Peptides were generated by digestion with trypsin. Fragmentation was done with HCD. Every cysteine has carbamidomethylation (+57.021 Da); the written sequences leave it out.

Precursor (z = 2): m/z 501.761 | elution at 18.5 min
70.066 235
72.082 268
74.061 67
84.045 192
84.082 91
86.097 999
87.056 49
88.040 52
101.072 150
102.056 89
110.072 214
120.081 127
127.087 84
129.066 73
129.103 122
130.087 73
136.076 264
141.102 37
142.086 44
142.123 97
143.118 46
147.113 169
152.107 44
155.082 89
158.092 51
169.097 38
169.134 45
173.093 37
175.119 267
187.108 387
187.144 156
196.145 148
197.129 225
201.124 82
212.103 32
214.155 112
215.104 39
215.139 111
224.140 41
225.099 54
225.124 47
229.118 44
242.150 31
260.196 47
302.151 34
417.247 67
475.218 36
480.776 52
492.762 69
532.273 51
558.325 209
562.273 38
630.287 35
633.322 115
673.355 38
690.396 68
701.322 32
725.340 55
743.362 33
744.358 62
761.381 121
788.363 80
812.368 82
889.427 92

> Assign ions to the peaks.
70.066,imm P
74.061,imm T
84.082,imm K-NH3
86.097,imm L/I
87.056,imm N
88.040,imm D
129.103,y(1)-H2O
130.087,y(1)-NH3
147.113,y(1)
187.144,a(2)
197.129,b(2)-H2O
215.139,b(2)
260.196,y(2)
558.325,y(5)
673.355,y(6)
889.427,y(8)

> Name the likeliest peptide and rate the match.
LTDDPNSLK
P(correct): 0.95
Another precursor seems to contribute: QIQTDLER, charge 2, m/z 501.76; its peaks: y(1) 175.119, b(2) 242.150, y(3) 417.247, y(4) 532.273, y(5) 633.322, y(6) 761.381